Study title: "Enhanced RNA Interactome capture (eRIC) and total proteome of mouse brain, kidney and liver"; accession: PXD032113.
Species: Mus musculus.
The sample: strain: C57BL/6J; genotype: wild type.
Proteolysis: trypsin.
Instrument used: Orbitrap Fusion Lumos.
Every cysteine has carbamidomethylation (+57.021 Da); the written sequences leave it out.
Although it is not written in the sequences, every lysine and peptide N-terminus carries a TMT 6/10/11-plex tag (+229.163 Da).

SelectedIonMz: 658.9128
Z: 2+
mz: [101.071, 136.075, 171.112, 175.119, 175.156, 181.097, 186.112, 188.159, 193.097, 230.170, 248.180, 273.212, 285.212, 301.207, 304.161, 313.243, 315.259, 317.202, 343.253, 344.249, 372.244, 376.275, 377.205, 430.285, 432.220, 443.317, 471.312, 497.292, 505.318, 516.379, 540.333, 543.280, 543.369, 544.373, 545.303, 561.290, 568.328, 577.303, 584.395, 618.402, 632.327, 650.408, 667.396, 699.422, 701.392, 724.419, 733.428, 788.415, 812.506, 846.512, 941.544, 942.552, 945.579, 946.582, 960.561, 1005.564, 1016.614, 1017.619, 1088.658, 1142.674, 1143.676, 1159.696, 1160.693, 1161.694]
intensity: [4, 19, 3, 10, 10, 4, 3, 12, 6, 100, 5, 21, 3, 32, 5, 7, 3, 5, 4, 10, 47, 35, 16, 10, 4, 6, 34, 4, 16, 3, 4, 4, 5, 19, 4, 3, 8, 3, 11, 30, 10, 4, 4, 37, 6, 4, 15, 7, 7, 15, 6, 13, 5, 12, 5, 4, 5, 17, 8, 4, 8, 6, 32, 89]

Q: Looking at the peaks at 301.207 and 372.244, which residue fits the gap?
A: The gap equals 71.037 and corresponds to alanine (A), which has a residue mass of 71.037.

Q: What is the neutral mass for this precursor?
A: It comes to 1315.811 Da, via (m/z − 1.00728) × 2.

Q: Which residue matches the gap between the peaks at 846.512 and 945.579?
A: That is a gap of 99.067, so it matches valine (V) (residue mass 99.068).

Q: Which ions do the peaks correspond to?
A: 376.275 y1; 505.318 y2; 618.402 y3; 733.428 y4; 846.512 y5; 945.579 y6; 1016.614 y7; 301.207 b1; 372.244 b2; 471.312 b3; 584.395 b4; 699.422 b5; 812.506 b6; 941.544 b7; 273.212 a1; 344.249 a2; 443.317 a3; 230.170 cleaved tag

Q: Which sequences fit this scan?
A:
  AAVLDLEK: 0.99

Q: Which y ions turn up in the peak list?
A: y1, y2, y3, y4, y5, y6 and y7.